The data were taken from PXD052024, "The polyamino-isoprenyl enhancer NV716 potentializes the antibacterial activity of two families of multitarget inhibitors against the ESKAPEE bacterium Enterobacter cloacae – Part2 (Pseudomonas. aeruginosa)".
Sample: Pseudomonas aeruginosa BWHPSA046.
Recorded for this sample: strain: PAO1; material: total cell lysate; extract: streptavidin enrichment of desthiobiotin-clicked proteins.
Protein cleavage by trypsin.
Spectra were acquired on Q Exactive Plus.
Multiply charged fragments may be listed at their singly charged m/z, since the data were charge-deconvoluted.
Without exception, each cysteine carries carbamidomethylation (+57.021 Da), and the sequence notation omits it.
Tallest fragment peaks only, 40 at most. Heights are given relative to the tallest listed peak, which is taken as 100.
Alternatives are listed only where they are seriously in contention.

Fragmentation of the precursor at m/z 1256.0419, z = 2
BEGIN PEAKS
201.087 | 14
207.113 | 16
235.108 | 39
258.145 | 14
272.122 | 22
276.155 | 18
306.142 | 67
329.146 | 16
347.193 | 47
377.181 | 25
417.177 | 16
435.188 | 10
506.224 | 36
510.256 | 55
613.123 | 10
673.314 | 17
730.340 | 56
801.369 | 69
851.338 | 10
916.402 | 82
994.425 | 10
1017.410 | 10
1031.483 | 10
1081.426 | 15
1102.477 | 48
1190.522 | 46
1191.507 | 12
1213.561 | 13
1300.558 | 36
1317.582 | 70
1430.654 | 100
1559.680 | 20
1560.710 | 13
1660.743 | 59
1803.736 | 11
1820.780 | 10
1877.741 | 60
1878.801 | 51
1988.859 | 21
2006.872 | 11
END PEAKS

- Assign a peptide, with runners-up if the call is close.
  #1 AYAAEQGCTELQSWDAGYYAEK | 0.99

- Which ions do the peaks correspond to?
  m/z 276.155: y2+
m/z 347.193: y3+
m/z 510.256: y4+
m/z 673.314: y5+
m/z 730.340: y6+
m/z 801.369: y7+
m/z 916.402: y8+
m/z 1102.477: y9+
m/z 1317.582: y11+
m/z 1430.654: y12+
m/z 1559.680: y13+
m/z 1660.743: y14+
m/z 1820.780: y15+
m/z 235.108: b2+
m/z 306.142: b3+
m/z 377.181: b4+
m/z 506.224: b5+
m/z 851.338: b8+
m/z 1081.426: b10+
m/z 258.145: y2-H2O+
m/z 1300.558: y11-NH3+
m/z 1803.736: y15-NH3+
m/z 994.425: y17-H2O++
m/z 207.113: a2+
m/z 201.087: int(AE)
m/z 272.122: int(AAE)
m/z 329.146: int(AEQ)
m/z 435.188: int(YAAE)

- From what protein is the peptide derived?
  oligopeptidase A (ALP65_04096, A0A3M5D280), residues 335 to 356 (not unique: other genes encoding it, 1).

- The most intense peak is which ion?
  Peak m/z 1430.654 -> y12+: the last 12 residues (LQSWDAGYYAEK), charge 1+.